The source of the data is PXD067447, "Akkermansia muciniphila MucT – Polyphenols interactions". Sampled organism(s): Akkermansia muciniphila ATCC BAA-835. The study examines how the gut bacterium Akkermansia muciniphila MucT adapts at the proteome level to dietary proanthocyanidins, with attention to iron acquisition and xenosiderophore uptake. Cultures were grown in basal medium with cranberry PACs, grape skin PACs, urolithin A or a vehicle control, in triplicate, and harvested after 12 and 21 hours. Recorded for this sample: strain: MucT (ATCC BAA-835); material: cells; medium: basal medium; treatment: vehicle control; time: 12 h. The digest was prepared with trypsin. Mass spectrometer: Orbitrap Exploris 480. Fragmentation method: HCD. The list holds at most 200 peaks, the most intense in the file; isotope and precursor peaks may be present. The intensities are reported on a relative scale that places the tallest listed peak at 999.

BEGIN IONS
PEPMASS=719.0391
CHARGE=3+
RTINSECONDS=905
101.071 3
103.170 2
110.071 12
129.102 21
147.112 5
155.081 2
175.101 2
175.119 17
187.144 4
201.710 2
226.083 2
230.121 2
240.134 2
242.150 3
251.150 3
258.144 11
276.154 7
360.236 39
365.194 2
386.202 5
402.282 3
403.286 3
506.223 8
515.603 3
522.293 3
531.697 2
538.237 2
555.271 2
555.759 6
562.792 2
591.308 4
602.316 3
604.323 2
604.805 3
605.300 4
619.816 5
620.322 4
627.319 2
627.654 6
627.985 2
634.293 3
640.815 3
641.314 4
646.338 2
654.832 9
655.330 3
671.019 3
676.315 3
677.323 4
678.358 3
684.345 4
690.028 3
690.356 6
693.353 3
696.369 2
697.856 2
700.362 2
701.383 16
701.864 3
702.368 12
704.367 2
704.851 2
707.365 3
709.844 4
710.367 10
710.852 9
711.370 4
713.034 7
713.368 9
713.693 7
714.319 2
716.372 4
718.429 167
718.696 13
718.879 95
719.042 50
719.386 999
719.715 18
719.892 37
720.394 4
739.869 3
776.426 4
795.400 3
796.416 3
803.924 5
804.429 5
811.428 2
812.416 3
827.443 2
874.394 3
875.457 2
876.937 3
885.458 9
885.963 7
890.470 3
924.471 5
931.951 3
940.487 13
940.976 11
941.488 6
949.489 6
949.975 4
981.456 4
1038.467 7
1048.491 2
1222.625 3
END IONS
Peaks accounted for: 147.112 [y1], 276.154 [y2], 795.400 [y6], 981.456 [y8], 1038.467 [y9], 640.815 [y11^2], 690.356 [y12^2], 739.869 [y13^2], 803.924 [y14^2], 885.458 [y15^2], 949.489 [y16^2], 671.019 [y17^3], 690.028 [y18^3], 258.144 [b3], 386.202 [b4], 776.426 [b7], 940.487 [b17^2], 129.102 [y1-H2O], 876.937 [y15-NH3^2], 940.976 [y16-NH3^2], 240.134 [b3-H2O], 931.951 [b17-NH3^2], 713.034 [parent-H2O^3], 719.042 [parent^3], 101.071 [Imm-Q], 641.314 [y11^2 M+1], 713.368 [parent-H2O^3 M+1], 804.429 [y14^2 M+1], 885.963 [y15^2 M+1]
Sequence: SGLQYKVVNKGGEEKFDEK (confident)
PTMs: none; Error: -0.1 ppm; Intensity explained: 12%; Protein match: Peptidyl-prolyl cis-trans isomerase (Amuc_1282, B2URM2); Protein's organism: Akkermansia muciniphila; Precursor neutral mass: 2154.095 Da; Order taken from the database: N9-K10, G12-E13, E14-D17